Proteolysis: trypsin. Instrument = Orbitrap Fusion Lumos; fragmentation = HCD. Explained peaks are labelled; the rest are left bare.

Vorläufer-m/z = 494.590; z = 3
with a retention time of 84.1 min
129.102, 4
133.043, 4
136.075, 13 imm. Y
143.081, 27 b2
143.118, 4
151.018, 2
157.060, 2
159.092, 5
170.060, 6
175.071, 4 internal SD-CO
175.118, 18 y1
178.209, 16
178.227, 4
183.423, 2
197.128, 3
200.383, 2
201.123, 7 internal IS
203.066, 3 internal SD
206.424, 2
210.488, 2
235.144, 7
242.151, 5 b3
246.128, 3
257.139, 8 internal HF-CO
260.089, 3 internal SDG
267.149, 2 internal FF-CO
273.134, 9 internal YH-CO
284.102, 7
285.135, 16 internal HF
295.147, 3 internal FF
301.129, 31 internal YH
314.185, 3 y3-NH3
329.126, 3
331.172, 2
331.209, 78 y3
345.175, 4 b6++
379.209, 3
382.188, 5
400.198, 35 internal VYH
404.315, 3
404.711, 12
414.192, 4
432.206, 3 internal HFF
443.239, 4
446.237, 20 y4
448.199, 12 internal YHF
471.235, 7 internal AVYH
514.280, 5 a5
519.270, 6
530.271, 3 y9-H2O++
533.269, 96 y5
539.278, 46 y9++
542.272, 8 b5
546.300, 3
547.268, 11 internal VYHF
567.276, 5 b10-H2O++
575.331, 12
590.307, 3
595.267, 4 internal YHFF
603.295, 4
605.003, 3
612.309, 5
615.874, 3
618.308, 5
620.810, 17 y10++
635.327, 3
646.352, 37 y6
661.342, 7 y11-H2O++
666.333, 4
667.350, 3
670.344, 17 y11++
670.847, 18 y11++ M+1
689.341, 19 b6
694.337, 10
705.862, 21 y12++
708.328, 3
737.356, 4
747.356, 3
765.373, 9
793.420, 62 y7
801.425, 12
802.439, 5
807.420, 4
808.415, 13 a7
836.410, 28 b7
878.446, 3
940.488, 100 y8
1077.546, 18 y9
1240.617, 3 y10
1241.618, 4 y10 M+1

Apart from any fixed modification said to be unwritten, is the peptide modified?
No.

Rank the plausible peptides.
AAVYHFFISDGVR, probability 0.99

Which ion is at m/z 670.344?
mz=670.344; ion=y11++; description=the last 11 residues (VYHFFISDGVR), charge 2+